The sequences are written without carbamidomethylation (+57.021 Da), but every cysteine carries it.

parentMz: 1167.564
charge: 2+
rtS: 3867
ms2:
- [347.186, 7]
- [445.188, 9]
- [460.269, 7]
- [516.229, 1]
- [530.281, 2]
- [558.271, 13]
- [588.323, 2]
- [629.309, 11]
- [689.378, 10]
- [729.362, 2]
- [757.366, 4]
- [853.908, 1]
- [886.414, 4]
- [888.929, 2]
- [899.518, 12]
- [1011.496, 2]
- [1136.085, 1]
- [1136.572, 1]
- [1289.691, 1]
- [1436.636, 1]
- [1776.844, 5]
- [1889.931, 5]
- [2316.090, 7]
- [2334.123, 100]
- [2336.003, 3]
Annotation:
y3: 347.19
y4: 460.27
y5: 588.32
y6: 689.38
y8: 899.52
y15: 1776.84
y15++: 888.93
y16: 1889.93
b4: 445.19
b5: 558.27
b6: 629.31
b7: 757.37
b8: 886.41
a5: 530.28
Sequence: SDIEIAQECEM(+15.99)LPITQIAEK, 90%
PTMs: oxidation on M11; Molecular formula: C98H164N24O37S2; Intensity explained: 43%; Order not shown by the fragments: S1-E4, C9-L12, P13-I14, A18-K20

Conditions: Proteins were digested with trypsin.